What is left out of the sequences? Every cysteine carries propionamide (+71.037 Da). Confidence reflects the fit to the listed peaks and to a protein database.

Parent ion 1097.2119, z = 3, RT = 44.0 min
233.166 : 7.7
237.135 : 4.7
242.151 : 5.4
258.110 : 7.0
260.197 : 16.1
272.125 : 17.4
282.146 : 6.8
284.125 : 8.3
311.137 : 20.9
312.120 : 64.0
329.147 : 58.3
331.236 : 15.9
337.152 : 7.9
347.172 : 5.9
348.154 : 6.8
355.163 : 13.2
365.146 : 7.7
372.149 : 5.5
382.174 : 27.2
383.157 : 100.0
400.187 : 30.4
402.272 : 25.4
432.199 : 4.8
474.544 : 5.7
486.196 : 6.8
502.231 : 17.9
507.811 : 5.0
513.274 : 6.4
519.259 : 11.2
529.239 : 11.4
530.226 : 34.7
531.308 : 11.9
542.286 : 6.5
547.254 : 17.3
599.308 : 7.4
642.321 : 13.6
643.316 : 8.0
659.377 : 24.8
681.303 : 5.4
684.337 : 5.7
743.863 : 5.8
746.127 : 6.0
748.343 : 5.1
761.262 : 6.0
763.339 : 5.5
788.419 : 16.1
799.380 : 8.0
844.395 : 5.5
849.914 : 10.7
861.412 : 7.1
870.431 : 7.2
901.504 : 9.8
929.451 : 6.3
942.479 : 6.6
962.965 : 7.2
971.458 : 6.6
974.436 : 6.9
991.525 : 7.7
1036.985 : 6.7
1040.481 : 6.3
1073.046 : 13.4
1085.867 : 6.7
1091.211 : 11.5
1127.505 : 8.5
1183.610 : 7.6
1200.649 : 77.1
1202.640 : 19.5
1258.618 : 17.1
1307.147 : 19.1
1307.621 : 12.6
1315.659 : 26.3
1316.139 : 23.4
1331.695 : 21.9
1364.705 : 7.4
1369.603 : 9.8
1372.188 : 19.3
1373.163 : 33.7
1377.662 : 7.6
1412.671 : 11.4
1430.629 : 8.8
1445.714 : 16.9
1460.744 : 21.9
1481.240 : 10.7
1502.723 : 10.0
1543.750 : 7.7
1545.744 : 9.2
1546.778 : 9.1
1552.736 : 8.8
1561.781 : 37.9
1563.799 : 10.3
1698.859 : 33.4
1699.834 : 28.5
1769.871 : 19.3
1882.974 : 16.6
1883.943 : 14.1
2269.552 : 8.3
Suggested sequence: QAEAFLNNQEYVLAHTEMPTTLEGAEAAIK - 0.99
Formula: C144H225N37O49S
Calculated monoisotopic mass: 3288.5973 Da
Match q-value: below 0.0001
From protein: Spectrin beta chain, non-erythrocytic 1 (SPTBN1, Q01082)
Residues: 1180-1209
Order not shown by the fragments: Q1-A2, N8-E10, P19-T21, G24-A25, I29-K30
Fragment matches:
ion	m/z
internal-QE	258.110
y2	260.197
internal-AEA	272.125
b3-H2O	311.137
b3-NH3	312.120
b3	329.147
y3	331.236
internal-EAF	348.154
b4-H2O	382.174
b4-NH3	383.157
b4	400.187
y4	402.272
internal-NNQE	486.196
a5	519.259
b5-H2O	529.239
b5-NH3	530.226
y5	531.308
internal-PTTLE	542.286
b5	547.254
internal-PTTLEG	599.308
b6-H2O	642.321
b6-NH3	643.316
y7	659.377
y8	788.419
y16++	849.914
y9	901.504
b17-NH3++	971.458
y19++	991.525
b18-NH3++	1036.985
y20++	1073.046
parent-H2O+++	1091.211
b10-H2O	1127.505
y12-NH3	1183.610
y12	1200.649
y23++	1258.618
y24-NH3++	1307.147
b23-NH3++	1307.621
y24++	1315.659
b23++	1316.139
y13	1331.695
y25++	1372.188
y26++	1445.714
y14	1460.744
y27++	1481.240
b13-H2O	1502.723
y15-H2O	1543.750
y28++	1545.744
y15	1561.781
y16	1698.859
y17	1769.871
y18	1882.974

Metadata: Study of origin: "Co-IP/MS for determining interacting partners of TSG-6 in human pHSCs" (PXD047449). Source organism: Homo sapiens. Sample details: material: primary hepatic stellate cells; treatment: vehicle (PBS); time: 2 h; extract: anti-His tag co-immunoprecipitation. Protease: trypsin. Recorded with HCD fragmentation (instrument: Orbitrap Fusion).